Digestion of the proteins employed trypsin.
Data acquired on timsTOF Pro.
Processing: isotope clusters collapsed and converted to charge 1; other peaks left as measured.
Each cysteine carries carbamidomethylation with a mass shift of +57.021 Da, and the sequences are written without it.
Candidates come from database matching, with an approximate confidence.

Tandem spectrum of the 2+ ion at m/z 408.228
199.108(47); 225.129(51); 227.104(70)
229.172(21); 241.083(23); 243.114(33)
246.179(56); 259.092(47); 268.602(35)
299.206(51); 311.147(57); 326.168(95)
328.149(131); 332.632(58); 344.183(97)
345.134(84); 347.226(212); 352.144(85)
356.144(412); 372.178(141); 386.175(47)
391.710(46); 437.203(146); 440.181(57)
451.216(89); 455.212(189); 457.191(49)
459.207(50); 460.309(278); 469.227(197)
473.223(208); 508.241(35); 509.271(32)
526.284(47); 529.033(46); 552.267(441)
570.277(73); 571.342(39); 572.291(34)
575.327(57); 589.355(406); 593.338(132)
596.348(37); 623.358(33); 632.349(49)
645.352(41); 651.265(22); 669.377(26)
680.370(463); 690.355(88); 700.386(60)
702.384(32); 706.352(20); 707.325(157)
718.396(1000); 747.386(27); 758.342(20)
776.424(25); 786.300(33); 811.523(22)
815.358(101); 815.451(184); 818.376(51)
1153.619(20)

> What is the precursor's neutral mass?
814.441 Da, i.e. (m/z − 1.00728) × 2.

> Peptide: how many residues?
The peptide is 7 residues long.

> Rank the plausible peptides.
#1 PEELTVK (prob. 0.99)

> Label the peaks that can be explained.
m/z 246.179: y2
m/z 347.226: y3
m/z 460.309: y4
m/z 589.355: y5
m/z 718.396: y6
m/z 227.104: b2
m/z 356.144: b3
m/z 469.227: b4
m/z 570.277: b5
m/z 571.342: y5-H2O
m/z 700.386: y6-H2O
m/z 451.216: b4-H2O
m/z 552.267: b5-H2O
m/z 199.108: a2
m/z 328.149: a3
m/z 815.451: precursor
m/z 241.083: int(EE-H2O)
m/z 259.092: int(EE)
m/z 326.168: int(ELT-H2O)
m/z 344.183: int(ELT)
m/z 372.178: int(EEL)
m/z 473.223: int(EELT)

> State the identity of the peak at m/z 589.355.
The peak at m/z 589.355 is the ion y5, which here means the last 5 residues (ELTVK), charge 1+.

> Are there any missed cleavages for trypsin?
None were missed.

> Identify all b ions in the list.
b2, b3, b4 and b5.

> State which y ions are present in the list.
y2, y3, y4, y5 and y6.